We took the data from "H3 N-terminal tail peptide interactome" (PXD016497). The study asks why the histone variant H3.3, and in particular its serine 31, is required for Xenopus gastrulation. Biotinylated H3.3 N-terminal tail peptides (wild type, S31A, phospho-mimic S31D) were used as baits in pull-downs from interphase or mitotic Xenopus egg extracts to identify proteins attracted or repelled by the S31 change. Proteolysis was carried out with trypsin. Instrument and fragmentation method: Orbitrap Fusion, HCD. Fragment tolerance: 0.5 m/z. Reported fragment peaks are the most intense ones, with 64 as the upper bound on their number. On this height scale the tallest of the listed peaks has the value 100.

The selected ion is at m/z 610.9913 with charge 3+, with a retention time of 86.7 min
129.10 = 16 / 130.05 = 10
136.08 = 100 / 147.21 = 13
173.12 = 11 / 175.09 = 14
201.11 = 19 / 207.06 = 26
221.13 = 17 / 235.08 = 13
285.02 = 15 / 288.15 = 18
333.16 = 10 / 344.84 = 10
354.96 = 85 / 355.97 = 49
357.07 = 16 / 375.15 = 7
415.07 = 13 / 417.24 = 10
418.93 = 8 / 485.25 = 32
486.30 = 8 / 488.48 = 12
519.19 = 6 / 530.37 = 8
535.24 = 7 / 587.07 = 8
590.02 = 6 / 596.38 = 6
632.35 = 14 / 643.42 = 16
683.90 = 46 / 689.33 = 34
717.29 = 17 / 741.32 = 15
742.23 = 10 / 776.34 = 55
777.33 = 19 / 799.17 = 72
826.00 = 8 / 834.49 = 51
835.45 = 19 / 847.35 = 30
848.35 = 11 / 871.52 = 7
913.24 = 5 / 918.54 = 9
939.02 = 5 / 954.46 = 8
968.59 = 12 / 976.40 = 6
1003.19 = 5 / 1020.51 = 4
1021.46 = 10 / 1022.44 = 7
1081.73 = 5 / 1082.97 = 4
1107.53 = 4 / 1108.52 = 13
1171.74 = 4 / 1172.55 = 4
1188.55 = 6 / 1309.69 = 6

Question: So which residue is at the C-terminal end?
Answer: Arginine, i.e. R.

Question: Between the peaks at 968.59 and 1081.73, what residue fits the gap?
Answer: The gap comes to 113.14. The residue that fits is leucine or isoleucine (L/I), residue mass 113.08.

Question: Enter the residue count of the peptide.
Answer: The peptide has 15 residues.

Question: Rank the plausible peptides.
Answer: YADDERLPLDLLEIR
Probability correct: 0.99
Runners-up: none

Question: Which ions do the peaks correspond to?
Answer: 136.08 immonium Y; 799.17 y13²⁺; 834.49 y14²⁺; 683.90 y11²⁺; 485.25 y8²⁺; 207.06 a2; 288.15 y2; 643.42 y5; 741.32 y12²⁺ or y6-NH3; 175.09 y1; 235.08 b2; 968.59 y8; 417.24 y3; 530.37 y4; 871.52 y7; 1188.55 b10; 1081.73 y9